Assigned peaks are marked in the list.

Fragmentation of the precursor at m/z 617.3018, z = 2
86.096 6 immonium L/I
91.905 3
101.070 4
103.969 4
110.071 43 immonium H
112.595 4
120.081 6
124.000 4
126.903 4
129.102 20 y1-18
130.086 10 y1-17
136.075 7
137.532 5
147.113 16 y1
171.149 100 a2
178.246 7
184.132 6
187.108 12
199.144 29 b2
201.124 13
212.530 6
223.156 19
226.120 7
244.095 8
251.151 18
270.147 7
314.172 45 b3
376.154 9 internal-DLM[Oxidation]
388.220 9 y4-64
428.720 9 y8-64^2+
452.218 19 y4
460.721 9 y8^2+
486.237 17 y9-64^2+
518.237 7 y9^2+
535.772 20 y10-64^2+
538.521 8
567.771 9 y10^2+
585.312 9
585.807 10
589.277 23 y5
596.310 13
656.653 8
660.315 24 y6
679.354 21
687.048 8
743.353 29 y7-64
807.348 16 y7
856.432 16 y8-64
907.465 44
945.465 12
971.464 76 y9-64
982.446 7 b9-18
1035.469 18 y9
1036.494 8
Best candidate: VVDLM[Oxidation]AHM[Oxidation]ASK
Confidence: 99%
PTMs: oxidation on M5 and oxidation on M8
Calculated monoisotopic mass: 1232.5893 Da
Source protein: Glyceraldehyde-3-phosphate dehydrogenase (GAPDH, P04406)
Observed mass: 1232.589 Da

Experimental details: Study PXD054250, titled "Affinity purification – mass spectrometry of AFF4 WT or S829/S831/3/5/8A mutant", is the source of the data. Organism: Homo sapiens. Experimental condition: strain: HEK293T; material: cells; treatment: insulin; dose: 100 nM; time: 30 min; extract: anti-FLAG immunoprecipitation. Enzyme used for proteolysis: trypsin. Recorded on Orbitrap Fusion Lumos. Multiply charged fragments may be listed at their singly charged m/z, since the data were charge-deconvoluted.